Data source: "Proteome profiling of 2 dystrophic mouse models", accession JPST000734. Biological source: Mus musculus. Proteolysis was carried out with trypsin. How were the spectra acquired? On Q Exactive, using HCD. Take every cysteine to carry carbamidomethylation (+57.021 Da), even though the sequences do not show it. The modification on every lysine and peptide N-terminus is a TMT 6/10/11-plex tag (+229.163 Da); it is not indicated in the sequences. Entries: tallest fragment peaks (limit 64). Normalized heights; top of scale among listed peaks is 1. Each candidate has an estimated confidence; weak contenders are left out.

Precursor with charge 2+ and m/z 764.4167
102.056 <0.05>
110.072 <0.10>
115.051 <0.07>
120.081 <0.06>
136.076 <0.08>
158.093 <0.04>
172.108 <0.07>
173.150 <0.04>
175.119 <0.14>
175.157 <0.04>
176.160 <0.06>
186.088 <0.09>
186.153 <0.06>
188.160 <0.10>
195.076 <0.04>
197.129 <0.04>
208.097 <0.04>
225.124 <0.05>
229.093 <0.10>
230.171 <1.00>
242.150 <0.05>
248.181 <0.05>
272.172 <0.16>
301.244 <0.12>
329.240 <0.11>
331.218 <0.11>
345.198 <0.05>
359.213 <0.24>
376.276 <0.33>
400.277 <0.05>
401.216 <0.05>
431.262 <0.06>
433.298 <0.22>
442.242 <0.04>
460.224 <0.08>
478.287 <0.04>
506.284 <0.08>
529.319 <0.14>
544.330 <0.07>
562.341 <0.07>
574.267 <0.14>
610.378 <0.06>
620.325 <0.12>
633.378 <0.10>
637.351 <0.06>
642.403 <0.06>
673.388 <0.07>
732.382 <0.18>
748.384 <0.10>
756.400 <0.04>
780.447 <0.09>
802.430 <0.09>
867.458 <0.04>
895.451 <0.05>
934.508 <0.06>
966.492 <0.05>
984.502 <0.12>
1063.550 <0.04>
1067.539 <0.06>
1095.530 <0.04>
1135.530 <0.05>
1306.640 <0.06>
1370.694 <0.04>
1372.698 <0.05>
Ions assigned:
376.276	y1+ +K
433.298	y2+ +G
562.341	y3+ +E
633.378	y4+ +A
780.447	y5+ +F
359.213	b1+ +E
506.284	b2+ +F
620.325	b3+ +N
748.384	b4+ +Q
895.451	b5+ +F
966.492	b6+ +A
1095.530	b7+ +E
544.330	y3-H2O+
1135.530	b8-NH3+
331.218	a1+
478.287	a2+
867.458	a5+
1067.539	a7+
102.056	immonium E
120.081	immonium F
230.171	tag ion
Peptide matches:
1. EFNQFAEGK 99%
PTMs: only the fixed ones
Molecular formula: C64[13C]8H108N14[15N]2O20
Theoretical neutral mass: 1526.8135 Da
Backbone bonds with an ion: 8 of 8
Source protein: Dysferlin (Dysf, Q9ESD7)
Species: Mus musculus
Order not fixed by the main ion series: none